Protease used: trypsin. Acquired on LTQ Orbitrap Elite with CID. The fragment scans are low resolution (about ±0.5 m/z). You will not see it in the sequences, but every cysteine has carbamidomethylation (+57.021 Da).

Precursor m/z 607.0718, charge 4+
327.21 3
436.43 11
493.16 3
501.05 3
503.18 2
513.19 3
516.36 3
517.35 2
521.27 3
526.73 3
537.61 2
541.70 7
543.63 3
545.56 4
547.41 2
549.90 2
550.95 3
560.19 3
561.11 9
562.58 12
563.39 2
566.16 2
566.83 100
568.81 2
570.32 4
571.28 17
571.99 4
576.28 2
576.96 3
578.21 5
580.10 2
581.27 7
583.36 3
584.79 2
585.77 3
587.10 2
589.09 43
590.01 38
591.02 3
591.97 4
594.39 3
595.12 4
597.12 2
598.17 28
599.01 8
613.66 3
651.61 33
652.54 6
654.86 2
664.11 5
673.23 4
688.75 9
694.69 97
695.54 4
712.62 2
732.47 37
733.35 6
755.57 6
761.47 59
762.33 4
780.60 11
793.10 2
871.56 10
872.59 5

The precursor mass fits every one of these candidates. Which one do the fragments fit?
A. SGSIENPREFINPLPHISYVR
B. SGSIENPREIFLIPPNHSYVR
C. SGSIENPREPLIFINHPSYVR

Option A. Looking at matched b and y ions, we get 16 for A, 12 for B and 13 for C.

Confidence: near certain
Annotation:
ion	m/z
y7	871.56
y7^2	436.43
y10^2	598.17
y16^3	651.61
y17^3	694.69
y18^3	732.47
y19^3	761.47
b6-NH3	571.28
y17-H2O^3 or y17-NH3^3	688.75
y7 isotope	872.59